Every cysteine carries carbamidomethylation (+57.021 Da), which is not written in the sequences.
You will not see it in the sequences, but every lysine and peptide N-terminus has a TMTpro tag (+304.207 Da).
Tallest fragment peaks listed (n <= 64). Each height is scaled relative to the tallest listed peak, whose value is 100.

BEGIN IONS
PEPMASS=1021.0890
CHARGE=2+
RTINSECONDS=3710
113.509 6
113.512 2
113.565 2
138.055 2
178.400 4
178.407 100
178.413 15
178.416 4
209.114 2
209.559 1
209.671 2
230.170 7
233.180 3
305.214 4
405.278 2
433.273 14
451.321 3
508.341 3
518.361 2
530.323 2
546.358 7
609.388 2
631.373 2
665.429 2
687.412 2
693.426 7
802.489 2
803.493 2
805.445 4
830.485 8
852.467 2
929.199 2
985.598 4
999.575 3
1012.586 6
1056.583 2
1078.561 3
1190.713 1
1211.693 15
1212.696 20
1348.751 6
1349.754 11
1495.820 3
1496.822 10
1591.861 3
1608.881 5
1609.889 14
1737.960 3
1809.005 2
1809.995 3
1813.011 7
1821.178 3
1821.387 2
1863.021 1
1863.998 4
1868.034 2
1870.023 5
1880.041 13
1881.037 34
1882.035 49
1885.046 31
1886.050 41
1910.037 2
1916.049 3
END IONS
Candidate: QLFHPEQLITGK and a sodium ion in place of a proton (+21.982 Da), position not fixed by the fragments
How sure: likely
Competing matches: QIFHPEQLITGK plus a sodium ion in place of a proton (+21.982 Da), site not determined (long shot)
Measured neutral mass: 2040.163 Da
Peak annotations (top candidate): cleaved tag = 305.21 | a1 = 405.28 | b1 = 433.27 | y1 = 451.32 | y2 = 508.34 | a2 = 518.36 | b2 = 546.36 | y3 = 609.39 | a3 = 665.43 | b3 = 693.43 | a4 = 802.49 | b4 = 830.49 | b6 = 1078.56 | y8 = 1211.69 | y8 13C = 1212.70 | y9 = 1348.75 | y10 = 1495.82

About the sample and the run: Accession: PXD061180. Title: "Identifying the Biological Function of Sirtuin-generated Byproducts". Sample from Homo sapiens. Sample conditions: strain: HCT116; material: cell lysate; extract: soluble fraction after 48-58 °C heat gradient; multiplexed treatments: water control, O-acetyl-ADP-ribose, ADP-ribose, nicotinamide, NAD, AMP (1 mM each). enzyme=trypsin. The spectra come from Orbitrap Fusion Lumos, and fragmentation was by HCD.